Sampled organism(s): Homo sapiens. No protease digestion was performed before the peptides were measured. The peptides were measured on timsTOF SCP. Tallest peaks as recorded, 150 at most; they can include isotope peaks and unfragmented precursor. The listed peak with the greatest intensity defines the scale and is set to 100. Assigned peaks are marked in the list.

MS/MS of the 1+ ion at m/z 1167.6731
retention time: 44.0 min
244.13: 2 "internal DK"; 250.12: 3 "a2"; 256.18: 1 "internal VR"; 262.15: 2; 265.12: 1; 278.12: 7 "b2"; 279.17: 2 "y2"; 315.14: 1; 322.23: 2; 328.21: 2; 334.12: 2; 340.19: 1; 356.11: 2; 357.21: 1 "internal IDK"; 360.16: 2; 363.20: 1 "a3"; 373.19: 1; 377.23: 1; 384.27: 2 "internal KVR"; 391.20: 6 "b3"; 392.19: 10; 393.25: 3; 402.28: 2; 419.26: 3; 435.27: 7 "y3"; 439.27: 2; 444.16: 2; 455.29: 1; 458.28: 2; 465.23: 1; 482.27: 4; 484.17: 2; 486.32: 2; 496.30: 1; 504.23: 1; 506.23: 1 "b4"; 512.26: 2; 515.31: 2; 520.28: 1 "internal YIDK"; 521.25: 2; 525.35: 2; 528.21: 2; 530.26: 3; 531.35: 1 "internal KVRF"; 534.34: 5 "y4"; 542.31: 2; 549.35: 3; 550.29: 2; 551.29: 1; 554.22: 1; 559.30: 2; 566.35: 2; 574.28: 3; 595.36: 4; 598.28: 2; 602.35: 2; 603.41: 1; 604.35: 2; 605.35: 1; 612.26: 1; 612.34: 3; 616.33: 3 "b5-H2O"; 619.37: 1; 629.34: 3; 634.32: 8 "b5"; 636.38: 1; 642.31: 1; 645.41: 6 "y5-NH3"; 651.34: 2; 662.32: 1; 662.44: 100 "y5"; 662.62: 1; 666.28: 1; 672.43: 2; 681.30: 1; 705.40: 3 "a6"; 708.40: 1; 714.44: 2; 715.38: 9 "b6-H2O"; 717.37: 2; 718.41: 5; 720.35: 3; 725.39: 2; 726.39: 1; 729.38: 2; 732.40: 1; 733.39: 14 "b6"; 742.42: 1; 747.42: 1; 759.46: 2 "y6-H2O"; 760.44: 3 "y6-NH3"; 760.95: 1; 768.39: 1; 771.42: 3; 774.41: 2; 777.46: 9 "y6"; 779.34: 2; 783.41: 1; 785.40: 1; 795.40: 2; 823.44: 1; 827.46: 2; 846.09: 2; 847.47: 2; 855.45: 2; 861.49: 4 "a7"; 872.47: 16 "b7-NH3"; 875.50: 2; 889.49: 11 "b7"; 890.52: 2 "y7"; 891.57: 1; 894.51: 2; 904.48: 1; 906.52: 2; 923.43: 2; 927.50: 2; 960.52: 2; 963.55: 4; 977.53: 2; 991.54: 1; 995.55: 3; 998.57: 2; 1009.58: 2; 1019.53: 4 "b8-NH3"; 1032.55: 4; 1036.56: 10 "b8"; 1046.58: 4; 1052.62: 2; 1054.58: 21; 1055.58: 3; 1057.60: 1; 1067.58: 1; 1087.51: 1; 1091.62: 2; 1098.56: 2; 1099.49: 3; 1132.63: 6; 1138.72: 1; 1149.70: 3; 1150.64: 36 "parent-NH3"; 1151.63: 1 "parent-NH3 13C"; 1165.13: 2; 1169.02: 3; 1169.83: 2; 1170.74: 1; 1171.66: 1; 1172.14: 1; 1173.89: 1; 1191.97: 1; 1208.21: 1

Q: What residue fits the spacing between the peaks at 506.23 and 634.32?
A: Observed 128.09, residue mass 128.09, matched to lysine (K).

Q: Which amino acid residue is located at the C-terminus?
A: The residue is leucine or isoleucine (L/I).

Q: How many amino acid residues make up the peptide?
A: 9 residues in total.

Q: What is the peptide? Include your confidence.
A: {"NYIDKVRFL": "99%"}

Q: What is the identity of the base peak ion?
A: m/z 662.44 = y5; the last 5 residues (KVRFL), charge 1+.